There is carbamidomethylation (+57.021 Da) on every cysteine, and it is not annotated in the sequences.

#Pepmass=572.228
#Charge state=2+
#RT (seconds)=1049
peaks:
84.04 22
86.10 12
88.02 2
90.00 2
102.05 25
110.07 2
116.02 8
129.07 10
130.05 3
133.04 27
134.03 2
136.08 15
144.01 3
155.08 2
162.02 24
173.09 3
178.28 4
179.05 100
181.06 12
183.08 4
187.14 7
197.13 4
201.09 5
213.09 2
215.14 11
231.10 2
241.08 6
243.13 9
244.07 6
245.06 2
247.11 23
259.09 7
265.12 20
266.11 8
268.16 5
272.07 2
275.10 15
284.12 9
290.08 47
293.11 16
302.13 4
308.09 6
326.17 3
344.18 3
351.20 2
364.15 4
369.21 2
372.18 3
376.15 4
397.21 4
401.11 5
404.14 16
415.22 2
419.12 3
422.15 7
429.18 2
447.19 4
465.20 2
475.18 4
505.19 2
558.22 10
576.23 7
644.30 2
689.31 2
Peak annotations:
  179.05 y1 +C
  308.09 y2 +E
  293.11 b2 +EY
  422.15 b3 +E
  290.08 y2-H2O
  419.12 y3-H2O
  275.10 b2-H2O
  404.14 b3-H2O
  475.18 b4-H2O
  576.23 b5-H2O
  689.31 b6-H2O
  102.05 a1
  265.12 a2
  155.08 int AT-H2O
  173.09 int AT
  183.08 int EA-H2O
  187.14 int TL-CO
  197.13 int TL-H2O
  201.09 int EA
  215.14 int TL
  231.10 int EE-CO
  241.08 int EE-H2O
  243.13 int LE
  259.09 int EE
  284.12 int EAT-H2O
  302.13 int EAT
  326.17 int TLE-H2O
  344.18 int TLE
  364.15 int YEA
  372.18 int LEE
  415.22 int EATL
  465.20 int YEAT
  84.04 imm. E-H2O
  86.10 imm. L/I
  133.04 imm. C(cam)
  136.08 imm. Y
Proposed peptide: EYEATLEEC (0.95)
PTMs: only the fixed ones | Calculated monoisotopic mass: 1142.4438 Da | Backbone bonds with an ion: 4 of 8 | Protein: Albumin (ALB, P02769) | Position in protein: 375-383 | Taxon: Bos taurus | Neutral mass: 1142.441 Da | Order not fixed by the main ion series: E1-Y2, A4-E7

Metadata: Sample source (organism): Homo sapiens. Conditions of this sample: material: conditioned medium; strain: leader subpopulation. The sample was digested using trypsin. Instrument used: Thermo Orbitrap Fusion Lumos Tribrid. Fragmentation used: HCD.